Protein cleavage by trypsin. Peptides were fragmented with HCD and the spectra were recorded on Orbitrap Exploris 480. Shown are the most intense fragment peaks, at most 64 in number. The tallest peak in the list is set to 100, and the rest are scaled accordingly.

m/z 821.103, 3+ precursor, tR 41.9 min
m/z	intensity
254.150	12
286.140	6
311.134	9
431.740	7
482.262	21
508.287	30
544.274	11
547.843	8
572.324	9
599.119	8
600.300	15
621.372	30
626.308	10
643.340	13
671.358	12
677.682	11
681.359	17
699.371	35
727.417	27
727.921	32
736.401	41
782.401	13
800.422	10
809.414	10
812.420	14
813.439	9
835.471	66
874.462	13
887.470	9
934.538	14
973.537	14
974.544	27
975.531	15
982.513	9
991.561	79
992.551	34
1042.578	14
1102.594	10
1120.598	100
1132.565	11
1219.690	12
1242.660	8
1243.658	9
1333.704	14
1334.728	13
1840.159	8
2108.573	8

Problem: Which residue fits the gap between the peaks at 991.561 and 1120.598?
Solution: The peaks are 129.037 apart, matching glutamate (E) with residue mass 129.043.

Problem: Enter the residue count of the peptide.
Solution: Residue count: 23.

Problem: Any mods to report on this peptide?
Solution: None.

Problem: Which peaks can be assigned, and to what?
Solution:
508.29: y4
621.37: y5
736.40: y6
835.47: y7
934.54: y8
991.56: y9
1120.60: y10
1219.69: y11
1333.70: y12
600.30: b6
699.37: b7
800.42: b8
973.54: y9-H2O
974.54: y9-NH3
1102.59: y10-H2O
254.15: b3-H2O
681.36: b7-H2O
782.40: b8-H2O
982.51: b10-H2O
286.14: VEG internal

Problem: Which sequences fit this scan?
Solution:
1. GTLEQAVTSLQNVEGVVDLGLYR - 99%

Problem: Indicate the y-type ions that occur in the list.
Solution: y4, y5, y6, y7, y8, y9, y10, y11 and y12.

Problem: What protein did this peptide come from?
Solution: Heavy metal efflux pump, CzcA family (MXAN_7437, Q1CVN1), residues 684 to 706.

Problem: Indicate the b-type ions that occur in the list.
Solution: b6, b7 and b8.

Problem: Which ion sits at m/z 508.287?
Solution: Assignment for m/z 508.287: y4, i.e. the last 4 residues (GLYR), charge 1+.